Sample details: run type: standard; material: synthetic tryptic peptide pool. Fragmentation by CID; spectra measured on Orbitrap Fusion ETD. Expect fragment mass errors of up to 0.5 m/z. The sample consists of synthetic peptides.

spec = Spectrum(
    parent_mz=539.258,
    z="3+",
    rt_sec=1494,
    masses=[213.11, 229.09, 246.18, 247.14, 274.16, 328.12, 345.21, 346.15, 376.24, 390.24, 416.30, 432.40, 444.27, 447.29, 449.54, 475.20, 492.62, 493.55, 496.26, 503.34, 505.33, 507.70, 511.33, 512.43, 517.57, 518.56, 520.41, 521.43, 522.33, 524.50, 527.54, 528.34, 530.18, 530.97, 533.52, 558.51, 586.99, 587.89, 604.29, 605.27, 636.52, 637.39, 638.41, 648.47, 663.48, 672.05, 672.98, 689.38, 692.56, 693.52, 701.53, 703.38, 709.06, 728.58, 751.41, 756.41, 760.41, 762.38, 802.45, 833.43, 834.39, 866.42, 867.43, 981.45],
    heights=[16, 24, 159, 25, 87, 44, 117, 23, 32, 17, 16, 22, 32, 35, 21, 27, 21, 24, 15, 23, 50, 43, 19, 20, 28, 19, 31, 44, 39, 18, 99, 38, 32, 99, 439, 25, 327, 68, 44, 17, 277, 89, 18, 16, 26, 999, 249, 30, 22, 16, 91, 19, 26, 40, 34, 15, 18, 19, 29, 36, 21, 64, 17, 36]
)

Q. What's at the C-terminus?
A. Lysine, symbol K.

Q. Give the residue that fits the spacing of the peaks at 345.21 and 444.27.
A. They sit 99.06 apart, and that matches valine (V) (residue mass 99.07).

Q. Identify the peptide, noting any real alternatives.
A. C[Carbamidomethyl]LAVGMSHNEELQK, probability 99%

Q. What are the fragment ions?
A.
ion	m/z
y9(2+)	558.51
y10(2+)	586.99
y11(2+)	636.52
y12(2+)	672.05
y13(2+)	728.58
b2	274.16
b3	345.21
b4	444.27
a2	246.18
prec-18(3+)	533.52

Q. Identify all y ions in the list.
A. y9, y10, y11, y12 and y13.